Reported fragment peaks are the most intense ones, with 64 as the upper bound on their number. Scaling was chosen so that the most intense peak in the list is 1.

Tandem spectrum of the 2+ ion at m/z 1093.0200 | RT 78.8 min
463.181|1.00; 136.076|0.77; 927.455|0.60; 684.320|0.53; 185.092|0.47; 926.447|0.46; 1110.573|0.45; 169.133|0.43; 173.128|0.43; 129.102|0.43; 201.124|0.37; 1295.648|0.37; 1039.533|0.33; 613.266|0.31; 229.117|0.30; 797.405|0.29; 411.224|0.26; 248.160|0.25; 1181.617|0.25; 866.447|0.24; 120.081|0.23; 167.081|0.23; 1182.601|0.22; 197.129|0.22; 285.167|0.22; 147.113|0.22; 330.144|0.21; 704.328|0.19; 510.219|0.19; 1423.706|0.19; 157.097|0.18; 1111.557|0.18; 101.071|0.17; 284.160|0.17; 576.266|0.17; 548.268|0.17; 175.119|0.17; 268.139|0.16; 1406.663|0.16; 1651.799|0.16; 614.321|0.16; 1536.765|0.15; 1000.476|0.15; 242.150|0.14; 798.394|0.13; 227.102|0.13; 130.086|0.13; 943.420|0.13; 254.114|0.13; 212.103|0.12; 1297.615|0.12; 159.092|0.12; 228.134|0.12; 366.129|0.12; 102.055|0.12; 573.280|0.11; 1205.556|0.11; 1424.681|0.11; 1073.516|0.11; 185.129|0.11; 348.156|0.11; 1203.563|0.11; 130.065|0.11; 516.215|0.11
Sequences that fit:
* GEPSYDLQNAAIEIASDYTK (confidence 0.99)
Modified residues: none | Chemical formula: C95H145N23O36 | Precursor mass error: +1.5 ppm | Share of listed intensity explained: 45% | Bond coverage: 10 of 19 | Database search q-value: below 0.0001 | Precursor neutral mass: 2184.025 Da | Order taken from the database: G1-L7, N9-A10, A15-D17
Peaks accounted for:
463.181|1.00 internal PSYD; 136.076|0.77 imm(Y); 927.455|0.60 none; 684.320|0.53 y6; 185.092|0.47 none; 926.447|0.46 y8; 1110.573|0.45 y10; 169.133|0.43 none; 173.128|0.43 none; 129.102|0.43 y1-H2O; 201.124|0.37 none; 1295.648|0.37 y12; 1039.533|0.33 y9; 613.266|0.31 none; 229.117|0.30 none; 797.405|0.29 y7; 411.224|0.26 y3; 248.160|0.25 y2; 1181.617|0.25 none; 866.447|0.24 none; 120.081|0.23 none; 167.081|0.23 none; 1182.601|0.22 none; 197.129|0.22 none; 285.167|0.22 none; 147.113|0.22 y1; 330.144|0.21 internal PSY-H2O; 704.328|0.19 internal PSYDLQ; 510.219|0.19 none; 1423.706|0.19 y13; 157.097|0.18 none; 1111.557|0.18 none; 101.071|0.17 imm(Q); 284.160|0.17 none; 576.266|0.17 internal PSYDL; 548.268|0.17 none; 175.119|0.17 none; 268.139|0.16 none; 1406.663|0.16 none; 1651.799|0.16 none; 614.321|0.16 none; 1536.765|0.15 none; 1000.476|0.15 none; 242.150|0.14 none; 798.394|0.13 none; 227.102|0.13 none; 130.086|0.13 y1-NH3; 943.420|0.13 none; 254.114|0.13 none; 212.103|0.12 none; 1297.615|0.12 none; 159.092|0.12 none; 228.134|0.12 none; 366.129|0.12 internal SYD; 102.055|0.12 imm(E); 573.280|0.11 none; 1205.556|0.11 none; 1424.681|0.11 none; 1073.516|0.11 none; 185.129|0.11 none; 348.156|0.11 internal PSY; 1203.563|0.11 none; 130.065|0.11 none; 516.215|0.11 b5-H2O

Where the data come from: The sample derives from Drosophila melanogaster. For digestion, trypsin was used. Precursors were fragmented using HCD; instrument: Q Exactive.